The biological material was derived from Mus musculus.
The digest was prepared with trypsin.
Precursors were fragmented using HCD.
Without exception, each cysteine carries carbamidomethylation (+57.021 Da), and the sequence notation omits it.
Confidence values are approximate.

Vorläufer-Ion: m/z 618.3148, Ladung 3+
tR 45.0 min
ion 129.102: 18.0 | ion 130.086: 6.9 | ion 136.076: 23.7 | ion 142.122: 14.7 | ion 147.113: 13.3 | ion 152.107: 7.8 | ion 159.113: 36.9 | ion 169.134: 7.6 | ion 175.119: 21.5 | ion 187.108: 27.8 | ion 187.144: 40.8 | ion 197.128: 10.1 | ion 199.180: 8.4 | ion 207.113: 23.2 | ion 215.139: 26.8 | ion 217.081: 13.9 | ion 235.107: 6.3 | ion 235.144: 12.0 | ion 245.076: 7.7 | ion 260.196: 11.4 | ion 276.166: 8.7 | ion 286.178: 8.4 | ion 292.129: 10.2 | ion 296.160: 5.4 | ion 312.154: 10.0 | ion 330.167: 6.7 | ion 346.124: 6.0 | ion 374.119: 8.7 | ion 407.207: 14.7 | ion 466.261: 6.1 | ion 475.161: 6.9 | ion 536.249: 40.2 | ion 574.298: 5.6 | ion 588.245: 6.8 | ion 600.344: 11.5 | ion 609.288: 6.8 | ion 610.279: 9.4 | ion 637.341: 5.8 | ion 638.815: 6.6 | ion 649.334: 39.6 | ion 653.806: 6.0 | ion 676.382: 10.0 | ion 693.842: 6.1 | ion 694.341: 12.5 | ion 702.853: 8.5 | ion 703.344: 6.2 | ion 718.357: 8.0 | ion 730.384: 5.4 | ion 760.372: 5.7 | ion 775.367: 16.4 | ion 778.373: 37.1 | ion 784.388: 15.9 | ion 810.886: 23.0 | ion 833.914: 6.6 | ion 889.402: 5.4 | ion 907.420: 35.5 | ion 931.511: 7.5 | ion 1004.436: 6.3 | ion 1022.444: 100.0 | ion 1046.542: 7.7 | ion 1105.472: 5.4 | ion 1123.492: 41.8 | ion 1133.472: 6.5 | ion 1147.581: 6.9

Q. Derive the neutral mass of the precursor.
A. First m/z − 1.00728, then × 3: 1851.923 Da.

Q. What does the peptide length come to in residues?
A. 16 residues.

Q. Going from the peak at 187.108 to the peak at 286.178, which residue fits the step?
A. For a gap of 99.070, the match is valine (V), with residue mass 99.068.

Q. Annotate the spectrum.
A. a2 159.11 | b2 187.11 | imm(Y) 136.08 | y1-H2O 129.10 | y13-H2O^2 775.37 | y13^2 784.39 | y1 147.11 | y12-NH3^2 694.34 | y2 260.20 | y12^2 702.85 | b3 286.18 | y9 1046.54 | y8 931.51 | y10 1147.58 | y1-NH3 130.09 | y11^2 638.82 | y14^2 833.91 | y12-H2O^2 693.84 | y8^2 466.26 | int. ETN(deam) 346.12 | y10^2 574.30

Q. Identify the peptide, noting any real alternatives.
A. SVVYQETN(deam)GETRVEIK [very strong, 99%]